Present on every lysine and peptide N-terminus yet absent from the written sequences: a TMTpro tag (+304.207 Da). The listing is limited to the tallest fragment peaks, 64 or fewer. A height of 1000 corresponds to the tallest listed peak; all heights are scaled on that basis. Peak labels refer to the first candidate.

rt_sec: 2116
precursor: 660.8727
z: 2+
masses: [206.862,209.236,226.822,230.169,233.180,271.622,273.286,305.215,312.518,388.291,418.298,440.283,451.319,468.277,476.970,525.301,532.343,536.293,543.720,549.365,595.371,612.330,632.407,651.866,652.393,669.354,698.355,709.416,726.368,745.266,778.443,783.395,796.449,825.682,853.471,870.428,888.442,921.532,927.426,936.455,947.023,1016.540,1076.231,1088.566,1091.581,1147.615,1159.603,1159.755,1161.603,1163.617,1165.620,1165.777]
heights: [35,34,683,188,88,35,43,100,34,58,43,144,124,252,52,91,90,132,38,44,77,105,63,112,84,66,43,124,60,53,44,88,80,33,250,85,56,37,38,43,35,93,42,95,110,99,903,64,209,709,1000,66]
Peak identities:
y1 +K 451.319
y3 +GS 595.371
y4 +G 652.393
y5 +G 709.416
y6 +S 796.449
y7 +G 853.471
b1 +Y 468.277
b2 +G 525.301
b3 +S 612.330
b4 +G 669.354
b5 +G 726.368
b6 +G 783.395
b7 +S 870.428
y6-18 778.443
a1 440.283
prec-18^2 651.866
intact tag 305.215
Putative peptide: YGSGGGSK (confident)
Modifications: only the fixed ones; Calculated mass: 1319.7331 Da; Mass error: -1.7 ppm; Share of listed intensity explained: 26%; Protein match: Keratin, type II cytoskeletal 2 epidermal (KRT2, P35908); Residues: 573-580; Stretches of unproven order: none

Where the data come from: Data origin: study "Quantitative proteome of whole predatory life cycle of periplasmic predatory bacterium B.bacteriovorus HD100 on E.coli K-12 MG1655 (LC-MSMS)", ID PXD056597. The sample analysed here came from Bdellovibrio bacteriovorus HD100. Enzymatic digestion was performed using trypsin. The instrument used was Orbitrap Fusion Lumos.